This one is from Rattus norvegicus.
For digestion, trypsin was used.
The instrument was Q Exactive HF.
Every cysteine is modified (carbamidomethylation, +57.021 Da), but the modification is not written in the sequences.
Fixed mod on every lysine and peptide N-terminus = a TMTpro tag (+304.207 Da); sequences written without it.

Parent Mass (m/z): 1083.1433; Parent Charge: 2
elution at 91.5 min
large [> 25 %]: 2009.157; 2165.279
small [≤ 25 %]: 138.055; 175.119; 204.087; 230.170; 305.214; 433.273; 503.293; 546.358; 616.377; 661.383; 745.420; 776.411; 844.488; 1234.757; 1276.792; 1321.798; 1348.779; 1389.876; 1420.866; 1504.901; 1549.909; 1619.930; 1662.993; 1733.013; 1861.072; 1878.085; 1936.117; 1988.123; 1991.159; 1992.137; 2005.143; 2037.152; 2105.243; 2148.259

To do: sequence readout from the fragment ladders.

Precursor m/z 1083.1433, charge 2+, neutral mass 2164.272 Da.

Series: y; read from: C-terminus; start: water plus a proton (19.018):
y1 175.119: +156.101 = R
y? 503.293: +328.174 = unidentified residues
y? 616.377: +113.084 = L/I
y? 745.420: +129.043 = E
y? 844.488: +99.068 = V
y? 1276.792: +432.304 = K(+304.21)
y? 1389.876: +113.084 = L/I
y? 1504.901: +115.025 = D
y? 1619.930: +115.029 = D
y? 1733.013: +113.083 = L/I
Delta mass, final y ion to intact peptide (MH+): 432.27 = Q with the terminal +304.21

b ladder, starting at 1.007 for a proton, read from the N-terminus:
b1 433.273: +432.266 = Q with the terminal +304.21
b2 546.358: +113.085 = L/I
b3 661.383: +115.025 = D
b4 776.411: +115.028 = D
b6 1321.798: +545.387 = maybe K(+304.21) + L/I; order not shown
b7 1420.866: +99.068 = V
b8 1549.909: +129.043 = E
b9 1662.993: +113.084 = L/I
b11 1878.085: +215.092 = maybe N + T, or Q + S; order not shown
b12 1991.159: +113.074 = L/I
Taking water and the last b ion from MH+ leaves 156.11 = R

Together the steps give QLDDLKVEL<gap 215.092>LR, with each open stretch written as its mass. L = Leu or Ile.

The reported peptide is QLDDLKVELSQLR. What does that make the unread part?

SQ weighs 215.091, for the gap of 215.092.
Total: 2164.271 Da calculated, 2164.272 Da from the precursor.

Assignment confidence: 0.99
Fragment annotation: 175.12 -> y1+; 305.21 -> intact tag; 433.27 -> b1+; 503.29 -> y4+; 546.36 -> b2+; 616.38 -> y5+; 661.38 -> b3+; 745.42 -> y6+; 776.41 -> b4+; 844.49 -> y7+; 1276.79 -> y8+; 1321.80 -> b6+; 1389.88 -> y9+; 1420.87 -> b7+; 1504.90 -> y10+; 1549.91 -> b8+; 1619.93 -> y11+; 1662.99 -> b9+; 1733.01 -> y12+; 1861.07 -> b11-NH3+; 1878.09 -> b11+; 1991.16 -> b12+; 2165.28 -> p+